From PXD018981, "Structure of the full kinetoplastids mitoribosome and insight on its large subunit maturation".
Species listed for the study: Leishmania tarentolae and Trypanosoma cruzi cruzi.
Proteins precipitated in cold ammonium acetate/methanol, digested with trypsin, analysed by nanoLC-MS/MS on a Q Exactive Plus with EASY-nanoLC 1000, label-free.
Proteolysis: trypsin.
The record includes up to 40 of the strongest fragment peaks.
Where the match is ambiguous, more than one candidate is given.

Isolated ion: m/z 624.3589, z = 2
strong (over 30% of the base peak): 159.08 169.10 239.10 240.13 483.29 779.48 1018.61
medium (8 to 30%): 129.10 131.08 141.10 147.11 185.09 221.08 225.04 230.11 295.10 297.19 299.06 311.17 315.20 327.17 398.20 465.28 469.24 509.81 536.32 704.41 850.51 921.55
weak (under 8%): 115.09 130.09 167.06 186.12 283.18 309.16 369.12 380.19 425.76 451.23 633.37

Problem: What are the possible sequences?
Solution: SAAPAAPAKPAPAK
ID confidence: very strong

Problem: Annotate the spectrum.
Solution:
  129.10 y1-H2O+
  130.09 y1-NH3+
  131.08 a2+
  141.10 int. AP-CO
  147.11 y1+
  159.08 b2+
  169.10 int. AP
  230.11 b3+
  240.13 int. AAP
  297.19 y3-H2O+
  309.16 b4-H2O+
  311.17 int. AAPA
  315.20 y3+
  327.17 b4+
  380.19 b5-H2O+
  398.20 b5+
  425.76 y9++
  451.23 b6-H2O+
  465.28 int. PAKPA
  469.24 b6+
  483.29 y5+
  509.81 y11++
  536.32 int. PAAPAK
  779.48 y8+
  850.51 y9+
  921.55 y10+
  1018.61 y11+

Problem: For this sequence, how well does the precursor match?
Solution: Using the theoretical m/z of 624.3590, one obtains an error of -0.1 ppm.